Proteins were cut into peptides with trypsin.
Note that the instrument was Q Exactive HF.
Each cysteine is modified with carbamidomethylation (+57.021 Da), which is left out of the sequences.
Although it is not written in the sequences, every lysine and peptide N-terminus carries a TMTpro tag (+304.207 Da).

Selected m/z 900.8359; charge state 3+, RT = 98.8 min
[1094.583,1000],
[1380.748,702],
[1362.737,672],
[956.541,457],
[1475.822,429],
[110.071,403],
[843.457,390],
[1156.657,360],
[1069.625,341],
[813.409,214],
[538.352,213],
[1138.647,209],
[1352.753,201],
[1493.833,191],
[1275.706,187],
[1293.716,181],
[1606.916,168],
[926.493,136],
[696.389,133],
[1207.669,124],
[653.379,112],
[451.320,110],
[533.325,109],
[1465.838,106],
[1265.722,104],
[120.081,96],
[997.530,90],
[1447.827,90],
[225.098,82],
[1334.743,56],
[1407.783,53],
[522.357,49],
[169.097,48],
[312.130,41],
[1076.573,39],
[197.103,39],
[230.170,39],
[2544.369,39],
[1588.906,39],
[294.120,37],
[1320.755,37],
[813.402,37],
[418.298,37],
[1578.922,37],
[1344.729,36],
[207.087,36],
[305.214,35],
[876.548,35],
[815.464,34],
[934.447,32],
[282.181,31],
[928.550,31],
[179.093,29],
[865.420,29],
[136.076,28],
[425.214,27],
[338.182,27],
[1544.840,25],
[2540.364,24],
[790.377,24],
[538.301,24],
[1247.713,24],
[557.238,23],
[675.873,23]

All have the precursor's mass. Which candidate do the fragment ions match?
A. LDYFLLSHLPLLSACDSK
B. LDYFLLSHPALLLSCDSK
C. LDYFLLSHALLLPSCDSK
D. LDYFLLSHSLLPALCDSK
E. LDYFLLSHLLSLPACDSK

D, that is, LDYFLLSHSLLPALCDSK. For the b and y ions, the match counts are 14 for A, 14 for B, 14 for C, 22 for D and 16 for E.

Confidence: 0.99
Peaks accounted for: 451.320 (y1) | 538.352 (y2) | 653.379 (y3) | 813.409 (y4) | 926.493 (y5) | 997.530 (y6) | 1094.583 (y7) | 1207.669 (y8) | 1320.755 (y9) | 1407.783 (y10) | 1544.840 (y11) | 418.298 (b1) | 533.325 (b2) | 696.389 (b3) | 843.457 (b4) | 956.541 (b5) | 1069.625 (b6) | 1156.657 (b7) | 1293.716 (b8) | 1380.748 (b9) | 1493.833 (b10) | 1606.916 (b11) | 1076.573 (y7-H2O) | 1138.647 (b7-H2O) | 1275.706 (b8-H2O) | 1362.737 (b9-H2O) | 1475.822 (b10-H2O) | 1588.906 (b11-H2O) | 815.464 (a4) | 928.550 (a5) | 1265.722 (a8) | 1352.753 (a9) | 1465.838 (a10) | 1578.922 (a11) | 169.097 (int. PA) | 197.103 (int. SH-CO) | 207.087 (int. SH-H2O) | 225.098 (int. SH) | 282.181 (int. LPA) | 294.120 (int. SHS-H2O) | 312.130 (int. SHS) | 338.182 (int. LSH) | 425.214 (int. LSHS) | 557.238 (int. PALCD) | 110.071 (H immonium) | 120.081 (F immonium) | 136.076 (Y immonium) | 305.214 (intact tag)